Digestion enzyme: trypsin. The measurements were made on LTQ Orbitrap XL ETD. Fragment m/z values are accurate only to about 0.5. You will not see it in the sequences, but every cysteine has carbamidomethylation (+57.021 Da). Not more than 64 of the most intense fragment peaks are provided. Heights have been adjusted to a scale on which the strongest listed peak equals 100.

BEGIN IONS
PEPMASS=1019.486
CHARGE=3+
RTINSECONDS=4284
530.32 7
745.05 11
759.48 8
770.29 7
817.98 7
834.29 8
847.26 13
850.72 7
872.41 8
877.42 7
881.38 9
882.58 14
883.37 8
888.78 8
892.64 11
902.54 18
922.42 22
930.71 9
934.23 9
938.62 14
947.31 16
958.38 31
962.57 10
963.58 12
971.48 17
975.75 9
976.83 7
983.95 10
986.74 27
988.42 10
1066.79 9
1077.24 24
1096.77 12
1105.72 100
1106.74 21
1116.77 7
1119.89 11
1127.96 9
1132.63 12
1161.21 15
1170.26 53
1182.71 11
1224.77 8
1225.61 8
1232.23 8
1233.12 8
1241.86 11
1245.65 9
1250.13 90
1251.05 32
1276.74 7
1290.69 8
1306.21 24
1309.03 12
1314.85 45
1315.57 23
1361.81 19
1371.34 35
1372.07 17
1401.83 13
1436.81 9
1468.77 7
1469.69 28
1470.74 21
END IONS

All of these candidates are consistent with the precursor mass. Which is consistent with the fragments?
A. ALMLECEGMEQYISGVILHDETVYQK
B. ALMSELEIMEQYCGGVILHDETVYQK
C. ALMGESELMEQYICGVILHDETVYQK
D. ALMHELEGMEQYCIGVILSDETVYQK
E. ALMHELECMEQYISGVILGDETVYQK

A (ALMLECEGMEQYISGVILHDETVYQK). How many b and y ions match? 14 for A, 6 for B, 9 for C, 7 for D and 6 for E.

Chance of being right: 99%
Annotated peaks: 530.32 = a5; 745.05 = y13²⁺; 847.26 = b7; 882.58 = y7; 947.31 = y16²⁺; 958.38 = y24³⁺; 1077.24 = y18²⁺; 1096.77 = y19-H2O²⁺; 1105.72 = y19²⁺; 1132.63 = y9; 1170.26 = y20²⁺; 1245.65 = y10; 1250.13 = y21²⁺; 1314.85 = y22²⁺; 1371.34 = y23²⁺; 1401.83 = y12; 1436.81 = y24²⁺